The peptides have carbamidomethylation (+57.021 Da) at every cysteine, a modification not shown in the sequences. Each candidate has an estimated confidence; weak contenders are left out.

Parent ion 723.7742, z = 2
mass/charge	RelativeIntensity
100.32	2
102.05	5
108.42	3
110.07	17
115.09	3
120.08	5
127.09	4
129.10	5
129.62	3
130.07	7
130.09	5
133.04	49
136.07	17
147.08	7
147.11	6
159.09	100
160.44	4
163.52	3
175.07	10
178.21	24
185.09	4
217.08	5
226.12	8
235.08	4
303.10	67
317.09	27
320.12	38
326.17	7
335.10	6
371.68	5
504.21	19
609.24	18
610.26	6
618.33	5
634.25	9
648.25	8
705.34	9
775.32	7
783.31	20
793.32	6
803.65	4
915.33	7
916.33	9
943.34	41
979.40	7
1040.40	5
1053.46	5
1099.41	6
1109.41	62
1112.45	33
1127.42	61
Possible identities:
1. SSCPVHDCPSWD - 99%
PTMs: only the fixed ones | Elemental formula: C59H83N17O22S2 | Monoisotopic mass: 1445.5340 Da | Matched intensity: 67% | Cleavages seen: 7 of 11 | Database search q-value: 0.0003 | Neutral mass: 1445.534 Da | Specificity: one end was not made by the enzyme
Interpreted peaks: 110.07 imm H; 133.04 imm C(cam); 147.08 a2; 159.09 imm W; 175.07 b2; 185.09 int. PS; 317.09 b3-18; 320.12 y2; 335.10 b3; 504.21 y4; 609.24 int. PVHDC; 648.25 b11-18(2+); 783.31 b7; 916.33 y7; 943.34 b8; 1040.40 b9; 1109.41 b10-18; 1112.45 y9; 1127.42 b10

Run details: The sample: run type: standard; material: synthetic tryptic peptide pool. Peptides were fragmented with HCD and the spectra were recorded on Orbitrap Fusion ETD. These are synthetic peptides, not a digest.